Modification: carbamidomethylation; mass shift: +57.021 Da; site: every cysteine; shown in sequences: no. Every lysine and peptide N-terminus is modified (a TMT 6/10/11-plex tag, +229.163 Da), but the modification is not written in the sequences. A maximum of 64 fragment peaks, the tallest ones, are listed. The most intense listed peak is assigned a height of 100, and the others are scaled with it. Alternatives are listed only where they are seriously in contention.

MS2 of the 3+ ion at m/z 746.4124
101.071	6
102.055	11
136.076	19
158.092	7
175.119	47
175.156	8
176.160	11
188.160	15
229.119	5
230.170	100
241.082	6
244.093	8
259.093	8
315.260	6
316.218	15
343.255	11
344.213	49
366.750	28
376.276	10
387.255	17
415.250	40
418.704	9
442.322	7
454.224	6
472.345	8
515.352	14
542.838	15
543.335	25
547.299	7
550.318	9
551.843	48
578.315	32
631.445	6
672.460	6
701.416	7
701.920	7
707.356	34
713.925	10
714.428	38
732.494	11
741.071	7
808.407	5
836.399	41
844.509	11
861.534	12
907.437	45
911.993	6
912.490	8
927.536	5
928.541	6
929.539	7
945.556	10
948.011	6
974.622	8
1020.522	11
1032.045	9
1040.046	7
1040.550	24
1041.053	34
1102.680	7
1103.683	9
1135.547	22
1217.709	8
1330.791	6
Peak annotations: y1 175.119; y3 631.445; y4 732.494; y4++ 366.750; y5 861.534; y6 974.622; y7 1102.680; y7++ 551.843; y8 1217.709; y9 1330.791; y10++ 701.416; y13++ 911.993; b1 344.213; b2 415.250; b3 578.315; b4 707.356; b5 836.399; b6 907.437; b7 1020.522; b8 1135.547; y1-NH3 158.092; y2-NH3 515.352; y5-NH3 844.509; y7-H2O++ 542.838; y7-NH3++ 543.335; a1 316.218; a2 387.255; a3 550.318; a5 808.407; LD internal 229.119; EE-H2O internal 241.082; DQ internal 244.093; EE internal 259.093; Imm-Q 101.071; Imm-E 102.055; Imm-Y 136.076; intact tag 230.170; y10++ 13C 701.920; y13++ 13C 912.490; y7 13C 1103.683
Shortlist: {"NAYEEALDQLETVKR": "very high"}
Modified residues: only the fixed ones; Formula: C92[13C]8H163N23[15N]2O32; Calculated mass: 2236.2105 Da; Share of listed intensity explained: 74%; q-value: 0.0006; Protein match: Myosin-3 (Myh3, P13541); Protein positions: 1487-1501; Protein's organism: Mus musculus

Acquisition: The material is from Mus musculus. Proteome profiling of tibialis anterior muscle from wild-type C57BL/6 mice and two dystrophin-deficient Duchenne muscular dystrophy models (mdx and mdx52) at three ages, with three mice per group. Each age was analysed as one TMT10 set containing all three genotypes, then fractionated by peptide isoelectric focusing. Conditions of this sample: strain: C57BL/6 background; material: tibialis anterior muscle; health: mixed: healthy and Duchenne muscular dystrophy models; time: 80 weeks of age; multiplexed genotypes: wild type, mdx, mdx52 (3 mice each); fraction: IEF fraction 46. Protease used: trypsin. For these measurements the instrument was Q Exactive and fragmentation was done by HCD.